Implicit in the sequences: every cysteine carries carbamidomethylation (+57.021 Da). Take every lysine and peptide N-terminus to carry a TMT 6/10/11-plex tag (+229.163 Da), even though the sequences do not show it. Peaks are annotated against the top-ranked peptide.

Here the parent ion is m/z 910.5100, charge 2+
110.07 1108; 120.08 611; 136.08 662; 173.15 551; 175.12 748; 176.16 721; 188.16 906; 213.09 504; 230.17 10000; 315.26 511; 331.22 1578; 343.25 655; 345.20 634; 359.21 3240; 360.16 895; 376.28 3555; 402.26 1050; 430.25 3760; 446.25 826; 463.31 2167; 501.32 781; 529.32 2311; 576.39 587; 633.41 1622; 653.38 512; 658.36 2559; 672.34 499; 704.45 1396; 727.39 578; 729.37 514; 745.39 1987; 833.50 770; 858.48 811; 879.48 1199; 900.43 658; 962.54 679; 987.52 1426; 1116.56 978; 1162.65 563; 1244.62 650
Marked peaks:
230.17	intact tag
331.22	a1
359.21	b1
376.28	y1
402.26	a2
430.25	b2
463.31	y2
501.32	a3
529.32	b3
576.39	y3
633.41	y4
658.36	b4
704.45	y5
727.39	b5-H2O
745.39	b5
833.50	y6
858.48	b6
962.54	y7
987.52	b7
1116.56	b8
1162.65	y9
1244.62	b10
First choice: EAVESLEEAGLSK (0.99)
Modifications: only the fixed ones | Calculated monoisotopic mass: 1818.9981 Da | Precursor error: +4.1 ppm | Intensity explained: 77% | Organism: Mus musculus | Residues whose order the peaks leave open: none

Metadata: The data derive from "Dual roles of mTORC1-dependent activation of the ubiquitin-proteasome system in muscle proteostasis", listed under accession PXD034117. The sample comes from Mus musculus. The sample: material: skeletal muscle. Digestion protease: trypsin. Spectra from Q Exactive HF.